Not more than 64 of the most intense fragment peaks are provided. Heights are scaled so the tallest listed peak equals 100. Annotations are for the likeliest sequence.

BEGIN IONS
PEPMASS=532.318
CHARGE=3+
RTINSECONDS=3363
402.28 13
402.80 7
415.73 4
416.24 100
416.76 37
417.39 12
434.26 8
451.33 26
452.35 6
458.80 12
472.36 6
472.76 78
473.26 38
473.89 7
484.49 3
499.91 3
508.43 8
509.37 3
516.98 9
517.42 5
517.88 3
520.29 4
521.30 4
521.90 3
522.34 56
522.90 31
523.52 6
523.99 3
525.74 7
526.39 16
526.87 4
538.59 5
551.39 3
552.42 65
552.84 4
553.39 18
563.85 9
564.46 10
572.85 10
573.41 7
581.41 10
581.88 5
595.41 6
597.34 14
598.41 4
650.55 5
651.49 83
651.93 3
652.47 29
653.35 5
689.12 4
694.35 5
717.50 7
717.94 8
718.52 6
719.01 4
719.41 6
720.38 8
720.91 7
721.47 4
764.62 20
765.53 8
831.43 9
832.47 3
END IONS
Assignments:
b4++: 416.24
y3: 651.49
b5++: 472.76
y2: 552.42
b6++: 522.34
y1: 451.33
y4: 764.62
precursor-H2O+++: 526.39
b2: 597.34
y7++: 581.41
b4: 831.43
b7-H2O++: 563.85
y4 isotope: 765.53
b1: 434.26
y1 isotope: 452.35
b3: 694.35
b2 isotope: 598.41
b4 isotope: 832.47
Peptide call: [TMTpro]-EYPHIVTK[TMTpro]
Match confidence: very strong
Formula: C62[13C]14H121N13[15N]4O19 | Monoisotopic mass: 1593.9376 Da | Explained intensity: 57% | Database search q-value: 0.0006 | Residues the ladder does not order: none

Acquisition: Sample organism: Macaca mulatta. Recorded for this sample: run type: fraction series; material: seminal fluid; mixed conditions: pre-THC, moderate THC, heavy THC and post-discontinuation samples plus pooled reference. The protein sample was treated with trypsin for digestion. Run on Orbitrap Fusion. Low-resolution MS/MS; allow 0.5 m/z on fragment masses.